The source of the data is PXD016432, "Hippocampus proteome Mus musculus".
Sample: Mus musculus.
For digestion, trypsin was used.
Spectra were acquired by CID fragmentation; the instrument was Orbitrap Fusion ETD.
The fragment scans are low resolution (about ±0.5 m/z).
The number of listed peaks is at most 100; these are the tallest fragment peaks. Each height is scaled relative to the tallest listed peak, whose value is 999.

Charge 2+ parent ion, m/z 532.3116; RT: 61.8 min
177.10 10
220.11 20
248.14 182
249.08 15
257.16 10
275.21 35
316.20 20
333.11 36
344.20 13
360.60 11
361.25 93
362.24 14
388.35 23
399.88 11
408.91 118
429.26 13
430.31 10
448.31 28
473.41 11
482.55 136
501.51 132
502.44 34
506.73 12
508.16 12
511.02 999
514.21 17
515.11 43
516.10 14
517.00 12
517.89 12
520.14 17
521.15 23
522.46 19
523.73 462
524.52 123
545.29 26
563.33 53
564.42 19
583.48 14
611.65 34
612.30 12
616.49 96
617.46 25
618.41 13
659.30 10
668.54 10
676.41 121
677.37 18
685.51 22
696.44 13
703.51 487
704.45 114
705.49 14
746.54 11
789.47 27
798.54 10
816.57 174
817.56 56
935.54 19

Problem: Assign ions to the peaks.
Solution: 275.21 y_2 +KK, 388.35 y_3 +L, 501.51 y_4 +L, 616.49 y_5 +D, 703.51 y_6 +S, 816.57 y_7 +L, 408.91 y_7 2+, 482.55 y_8 2+ +F, 248.14 b_2 +(+43.01)-GF, 361.25 b_3 +L, 448.31 b_4 +S, 563.33 b_5 +D, 676.41 b_6 +L, 789.47 b_7 +L, 685.51 y_6-H2O, 545.29 b_5-H2O, 220.11 a_2, 333.11 a_3, 523.73 p-H2O 2+, 362.24 b_3 isotope, 502.44 y_4 isotope, 564.42 b_5 isotope, 617.46 y_5 isotope, 677.37 b_6 isotope, 704.45 y_6 isotope, 817.56 y_7 isotope

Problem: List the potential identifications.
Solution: (+43.01)-GFLSDLLKK
Certainty: 85%

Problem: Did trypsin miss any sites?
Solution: Yes: after K8 (1 in all).

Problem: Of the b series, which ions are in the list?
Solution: b2, b3, b4, b5, b6 and b7.

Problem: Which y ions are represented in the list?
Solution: y2, y3, y4, y5, y6, y7 and y8.